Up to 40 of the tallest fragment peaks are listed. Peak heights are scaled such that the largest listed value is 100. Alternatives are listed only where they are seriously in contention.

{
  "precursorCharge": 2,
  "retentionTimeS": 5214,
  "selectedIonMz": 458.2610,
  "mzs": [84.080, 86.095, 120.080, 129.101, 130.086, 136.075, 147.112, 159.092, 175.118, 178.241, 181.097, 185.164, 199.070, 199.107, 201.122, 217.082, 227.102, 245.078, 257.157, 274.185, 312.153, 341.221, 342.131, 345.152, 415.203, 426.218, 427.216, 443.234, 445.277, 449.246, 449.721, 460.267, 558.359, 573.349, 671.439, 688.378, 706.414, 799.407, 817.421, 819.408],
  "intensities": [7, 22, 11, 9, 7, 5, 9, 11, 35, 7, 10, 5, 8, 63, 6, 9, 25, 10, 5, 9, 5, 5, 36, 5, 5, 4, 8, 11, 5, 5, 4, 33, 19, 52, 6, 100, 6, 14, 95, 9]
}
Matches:
1. EDIILNAK, 90%
Mods: none
Molecular formula: C40H70N10O14
Theoretical neutral mass: 914.5073 Da
Cleavages seen: 4 of 7
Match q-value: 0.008
Measured neutral mass: 914.507 Da
Order not fixed by the main ion series: E1-D2, L5-A7
Annotation:
* 147.11 = y_1 +K
* 445.28 = y_4 +LNA
* 558.36 = y_5 +I
* 671.44 = y_6 +I
* 245.08 = b_2 +ED
* 129.10 = y_1-H2O
* 130.09 = y_1-NH3
* 201.12 = y_2-NH3
* 217.08 = a_2
* 84.08 = K-NH3 immonium
* 86.10 = L/I immonium

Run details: Sample conditions: organism: Saccharomyces cerevisiae. Digestion protease: trypsin. Fragmentation technique: HCD.